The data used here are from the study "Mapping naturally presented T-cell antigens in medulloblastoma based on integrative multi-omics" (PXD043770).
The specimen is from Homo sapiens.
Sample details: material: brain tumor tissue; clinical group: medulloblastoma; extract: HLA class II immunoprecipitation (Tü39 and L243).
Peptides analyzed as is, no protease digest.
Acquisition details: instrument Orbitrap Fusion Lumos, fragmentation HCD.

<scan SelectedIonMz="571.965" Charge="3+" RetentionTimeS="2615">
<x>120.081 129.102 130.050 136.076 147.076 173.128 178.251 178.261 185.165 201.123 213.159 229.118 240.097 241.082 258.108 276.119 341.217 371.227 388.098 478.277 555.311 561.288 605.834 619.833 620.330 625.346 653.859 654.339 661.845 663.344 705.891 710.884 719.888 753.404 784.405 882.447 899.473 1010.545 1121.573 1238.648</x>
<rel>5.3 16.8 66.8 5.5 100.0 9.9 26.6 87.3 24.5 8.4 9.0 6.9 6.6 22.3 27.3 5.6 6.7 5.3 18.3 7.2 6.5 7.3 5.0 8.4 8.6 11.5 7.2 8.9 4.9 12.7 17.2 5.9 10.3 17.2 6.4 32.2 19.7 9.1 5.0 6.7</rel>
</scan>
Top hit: VIQHFQEKVESLEQ [very high]
Modified residues: none | Chemical formula: C76H120N20O25 | Share of listed intensity explained: 62% | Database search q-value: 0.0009 | Organism: Homo sapiens
Peak labels: 120.081 [immonium F], 130.050 [y1-NH3], 147.076 [y1], 173.128 [internal SL-CO], 185.165 [a2], 201.123 [internal SL], 213.159 [b2], 229.118 [internal VE], 258.108 [y2-H2O], 276.119 [y2], 341.217 [b3], 478.277 [b4], 555.311 [b9++], 619.833 [b10++], 620.330 [b10++ isotope], 625.346 [b5], 654.339 [b11-H2O++], 663.344 [b11++], 710.884 [b12-H2O++], 719.888 [b12++], 753.404 [b6], 784.405 [b13++], 882.447 [b7], 1010.545 [b8], 1238.648 [b10]